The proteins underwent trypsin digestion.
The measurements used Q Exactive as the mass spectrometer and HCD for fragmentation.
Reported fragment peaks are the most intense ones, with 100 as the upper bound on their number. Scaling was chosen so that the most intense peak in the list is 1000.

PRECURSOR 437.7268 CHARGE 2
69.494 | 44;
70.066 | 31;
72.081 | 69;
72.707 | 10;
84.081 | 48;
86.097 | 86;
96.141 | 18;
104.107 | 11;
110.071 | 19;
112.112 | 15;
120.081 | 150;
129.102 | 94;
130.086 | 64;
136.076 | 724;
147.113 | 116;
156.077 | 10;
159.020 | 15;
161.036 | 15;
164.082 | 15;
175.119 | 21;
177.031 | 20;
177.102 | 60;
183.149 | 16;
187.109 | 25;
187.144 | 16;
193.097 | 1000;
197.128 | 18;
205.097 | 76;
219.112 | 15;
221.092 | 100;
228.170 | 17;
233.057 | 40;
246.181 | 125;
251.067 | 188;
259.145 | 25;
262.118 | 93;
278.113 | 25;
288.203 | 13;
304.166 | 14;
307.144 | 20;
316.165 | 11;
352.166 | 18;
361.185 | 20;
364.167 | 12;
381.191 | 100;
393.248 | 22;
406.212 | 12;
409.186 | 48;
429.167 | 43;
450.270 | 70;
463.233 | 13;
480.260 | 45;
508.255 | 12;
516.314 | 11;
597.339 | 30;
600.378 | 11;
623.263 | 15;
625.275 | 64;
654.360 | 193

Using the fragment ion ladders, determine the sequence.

The 2+ precursor ion, m/z 437.7268, has neutral mass 873.439 Da.

In the y series, reading runs from the C-terminus and begins at water plus a proton (19.018):
y1 147.113: +128.095 = K
y2 246.181: +99.068 = V
y3 393.248: +147.067 = F
y4 450.270: +57.022 = G
y5 597.339: +147.069 = F
y6 654.360: +57.021 = G
How far from the last y ion to MH+? 220.09 = a gap that fits G + Y (order open)

Reading from the N-terminal end, the b series starts at a proton (1.007):
b2 221.092: +220.085 = a gap that fits G + Y (order open)
b3 278.113: +57.021 = G

Reading, N- to C-terminus: {220.085}GFGFVK (unresolved stretches are given as masses).

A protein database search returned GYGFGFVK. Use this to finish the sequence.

GY accounts for the 220.085 gap (calc. 220.085).
Total: 873.438 Da calculated, 873.439 Da from the precursor.

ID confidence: near certain
Fragment assignments: y1 at 147.113, y2 at 246.181, y3 at 393.248, y4 at 450.270, y5 at 597.339, y6 at 654.360, b2 at 221.092, b3 at 278.113, y1-H2O at 129.102, y1-NH3 at 130.086, y2-H2O at 228.170, a2 at 193.097, internal GF-CO at 177.102, internal GF at 205.097, internal GFG at 262.118, internal GFV at 304.166, internal FGF at 352.166, internal GFGF at 409.186, V immonium at 72.081, K-NH3 immonium at 84.081, F immonium at 120.081, Y immonium at 136.076